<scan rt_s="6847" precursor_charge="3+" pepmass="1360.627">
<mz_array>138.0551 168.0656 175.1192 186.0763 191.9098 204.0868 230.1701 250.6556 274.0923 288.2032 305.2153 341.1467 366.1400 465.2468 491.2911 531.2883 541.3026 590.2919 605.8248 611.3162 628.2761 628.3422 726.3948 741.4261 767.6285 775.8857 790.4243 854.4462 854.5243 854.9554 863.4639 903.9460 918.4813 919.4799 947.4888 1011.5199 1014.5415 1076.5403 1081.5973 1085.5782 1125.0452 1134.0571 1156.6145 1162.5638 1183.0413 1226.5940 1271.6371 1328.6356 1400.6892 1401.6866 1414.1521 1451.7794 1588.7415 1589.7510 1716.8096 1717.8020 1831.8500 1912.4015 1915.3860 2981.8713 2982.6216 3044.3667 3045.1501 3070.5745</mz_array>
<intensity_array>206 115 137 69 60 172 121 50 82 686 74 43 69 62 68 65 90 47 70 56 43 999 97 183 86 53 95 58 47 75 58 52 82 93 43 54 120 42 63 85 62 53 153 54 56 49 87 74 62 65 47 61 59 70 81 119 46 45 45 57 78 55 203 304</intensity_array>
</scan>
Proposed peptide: [TMTpro]-C[Carbamidomethyl]K[TMTpro]S[Phospho]DELQQQQGEEDGAGMEDAAC[Carbamidomethyl]LLPGADLR
Est. probability: 0.99
Modified residues: a TMTpro tag on the N-terminus, carbamidomethylation on C1, a TMTpro tag on K2, phosphorylation on S3 and carbamidomethylation on C23 | Theoretical neutral mass: 4078.8569 Da | Matched intensity: 60% | Backbone bonds with an ion: 15 of 30 | Order taken from the database: K2-D4, E5-E13, G15-A16, G17-M18, C23-L24, G27-D29
Annotated peaks:
175.1192: y1
288.2032: y2
305.2153: intact tag
341.1467: int PGAD
465.2468: b1
531.2883: y5
541.3026: b4-H3PO4++
590.2919: b4++
605.8248: b5-H3PO4++
611.3162: y6-NH3
628.3422: y6
726.3948: b7-H3PO4++
741.4261: y7
790.4243: b8-H3PO4++
854.4462: b9-H3PO4++
854.9554: b9-H3PO4++ isotope
918.4813: b10-H3PO4++
1011.5199: b12-H3PO4++
1014.5415: y9
1081.5973: b4-H3PO4
1085.5782: y10
1156.6145: y11
1271.6371: y12
1400.6892: y13
1401.6866: y13 isotope
1451.7794: b7-H3PO4
1588.7415: y15
1589.7510: y15 isotope
1716.8096: y17
1717.8020: y17 isotope
1831.8500: y18

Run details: The sample originates from Mus musculus. Whole brains snap-frozen, trypsin-digested, fractionated by solid-phase extraction; phosphopeptides enriched by site-specific antibody immunoaffinity (protein A beads); LC-MS/MS on Orbitrap Fusion. Conditions of this sample: material: whole brain; time: postnatal day 21; extract: phosphopeptide immunoaffinity enrichment. Cleavage enzyme: trypsin. Instrument and fragmentation method: Orbitrap Fusion, HCD.